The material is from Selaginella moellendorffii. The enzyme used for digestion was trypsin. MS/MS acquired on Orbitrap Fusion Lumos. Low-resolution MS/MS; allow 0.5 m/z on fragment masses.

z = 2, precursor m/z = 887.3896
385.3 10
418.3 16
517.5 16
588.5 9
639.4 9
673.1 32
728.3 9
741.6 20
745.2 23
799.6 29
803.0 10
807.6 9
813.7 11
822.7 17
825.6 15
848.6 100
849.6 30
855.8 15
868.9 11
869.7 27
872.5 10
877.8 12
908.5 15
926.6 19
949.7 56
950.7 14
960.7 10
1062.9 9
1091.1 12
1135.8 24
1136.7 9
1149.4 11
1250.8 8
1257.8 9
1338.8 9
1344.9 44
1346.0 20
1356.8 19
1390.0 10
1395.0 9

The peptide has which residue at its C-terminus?
Arginine (R)

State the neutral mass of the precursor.
1772.765 Da, i.e. (m/z − 1.00728) × 2.

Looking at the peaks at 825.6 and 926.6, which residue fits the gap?
The spacing comes out at 101.0. That corresponds to threonine (T), residue mass 101.0.

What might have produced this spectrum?
  YESGSDWTPYAVADGR: 0.99

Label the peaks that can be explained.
{"y4": 418.3, "y5": 517.5, "y6": 588.5, "y8": 848.6, "y9": 949.7, "y10": 1135.8, "y11": 1250.8, "y14^2+": 741.6, "b6": 639.4, "b7": 825.6, "b8": 926.6, "b11": 1257.8, "b12": 1356.8, "b7-H2O": 807.6, "b8-H2O": 908.5, "b12-H2O": 1338.8, "y8 isotope": 849.6, "y9 isotope": 950.7, "y10 isotope": 1136.7}

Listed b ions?
b6, b7, b8, b11 and b12.

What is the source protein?
DJ-1/PfpI domain-containing protein (SELMODRAFT_162626, D8SW04), residues 191 to 206.